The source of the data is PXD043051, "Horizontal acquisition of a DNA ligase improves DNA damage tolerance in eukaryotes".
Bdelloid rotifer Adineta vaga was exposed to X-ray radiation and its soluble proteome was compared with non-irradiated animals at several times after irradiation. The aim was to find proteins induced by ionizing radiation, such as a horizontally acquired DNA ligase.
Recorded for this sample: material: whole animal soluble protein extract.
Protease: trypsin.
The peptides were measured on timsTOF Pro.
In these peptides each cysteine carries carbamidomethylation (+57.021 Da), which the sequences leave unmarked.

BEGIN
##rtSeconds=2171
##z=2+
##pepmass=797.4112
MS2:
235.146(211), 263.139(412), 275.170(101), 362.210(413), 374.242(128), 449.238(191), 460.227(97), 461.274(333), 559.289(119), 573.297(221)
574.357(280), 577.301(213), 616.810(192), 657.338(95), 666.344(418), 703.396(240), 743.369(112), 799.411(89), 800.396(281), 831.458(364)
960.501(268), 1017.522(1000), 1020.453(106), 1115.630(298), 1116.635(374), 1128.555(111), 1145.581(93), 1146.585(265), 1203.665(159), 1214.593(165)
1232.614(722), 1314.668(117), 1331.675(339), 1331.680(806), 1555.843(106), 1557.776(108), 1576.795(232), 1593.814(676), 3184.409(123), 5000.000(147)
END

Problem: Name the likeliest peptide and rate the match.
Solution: YVVSQGEQELSVQK (99%)

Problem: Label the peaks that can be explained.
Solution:
- 235.146: a2
- 263.139: b2
- 275.170: y2
- 362.210: b3
- 374.242: y3
- 449.238: b4
- 461.274: y4
- 559.289: b5-H2O
- 573.297: y10^2+
- 574.357: y5
- 577.301: b5
- 616.810: y11^2+
- 657.338: y12-H2O^2+
- 666.344: y12^2+
- 703.396: y6
- 831.458: y7
- 960.501: y8
- 1017.522: y9
- 1128.555: y10-NH3
- 1145.581: y10
- 1214.593: y11-H2O
- 1232.614: y11
- 1331.680: y12
- 1593.814: parent

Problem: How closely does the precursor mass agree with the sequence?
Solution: Calculated m/z 797.4096 implies an error of +2.0 ppm.